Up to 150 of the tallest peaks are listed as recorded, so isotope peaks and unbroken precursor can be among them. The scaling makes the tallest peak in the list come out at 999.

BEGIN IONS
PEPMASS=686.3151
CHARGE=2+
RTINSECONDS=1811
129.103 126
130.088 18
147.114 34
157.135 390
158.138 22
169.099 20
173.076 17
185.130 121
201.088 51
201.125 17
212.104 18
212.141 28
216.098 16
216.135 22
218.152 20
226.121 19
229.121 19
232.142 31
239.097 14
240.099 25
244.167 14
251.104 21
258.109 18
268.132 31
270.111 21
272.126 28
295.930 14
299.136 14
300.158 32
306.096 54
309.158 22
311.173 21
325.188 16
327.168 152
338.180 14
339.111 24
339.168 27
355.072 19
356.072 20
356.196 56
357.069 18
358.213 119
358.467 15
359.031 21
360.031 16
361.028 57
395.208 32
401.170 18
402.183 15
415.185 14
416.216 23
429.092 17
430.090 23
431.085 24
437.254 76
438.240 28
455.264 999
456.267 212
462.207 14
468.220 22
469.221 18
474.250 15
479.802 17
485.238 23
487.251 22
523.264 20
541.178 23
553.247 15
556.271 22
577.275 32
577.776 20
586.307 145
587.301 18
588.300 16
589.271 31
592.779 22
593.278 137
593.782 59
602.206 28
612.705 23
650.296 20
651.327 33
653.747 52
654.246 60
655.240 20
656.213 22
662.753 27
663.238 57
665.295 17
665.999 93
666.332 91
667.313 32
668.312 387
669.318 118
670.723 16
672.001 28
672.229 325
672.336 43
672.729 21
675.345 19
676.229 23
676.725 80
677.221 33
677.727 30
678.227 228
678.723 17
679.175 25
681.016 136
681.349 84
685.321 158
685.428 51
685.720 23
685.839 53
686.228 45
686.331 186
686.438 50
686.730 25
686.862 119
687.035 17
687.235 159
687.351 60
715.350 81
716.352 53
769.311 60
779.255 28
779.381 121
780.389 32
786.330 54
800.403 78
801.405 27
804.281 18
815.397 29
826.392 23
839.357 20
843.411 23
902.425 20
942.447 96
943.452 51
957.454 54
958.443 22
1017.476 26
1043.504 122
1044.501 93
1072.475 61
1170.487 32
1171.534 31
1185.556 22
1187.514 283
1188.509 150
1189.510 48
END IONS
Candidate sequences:
1) AIDDNQEMPPNK, probability 99%
Molecular formula: C56H90N16O22S; Calculated mass: 1370.6136 Da; Explained intensity: 36%; Taxon: Homo sapiens; Observed mass: 1370.616 Da; Order not shown by the fragments: A1-I2, P10-N11
Fragment matches: y1-H2O 129.103, y1-NH3 130.088, y1 147.114, a2 157.135, a2 isotope 158.138, b2 185.130, b3 300.158, int. PPN 309.158, y3 358.213, b4 415.185, y4-H2O 437.254, y4-NH3 438.240, y4 455.264, y4 isotope 456.267, y5 586.307, y6 715.350, y6 isotope 716.352, b7-NH3 769.311, b7 786.330, y7 843.411, y8 957.454, y9 1072.475, y10-NH3 1170.487, y10 1187.514, y10 isotope 1188.509, y10 2nd isotope 1189.510

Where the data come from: This sample is of Homo sapiens origin. The digesting enzyme was trypsin. The experiment used HCD for fragmentation.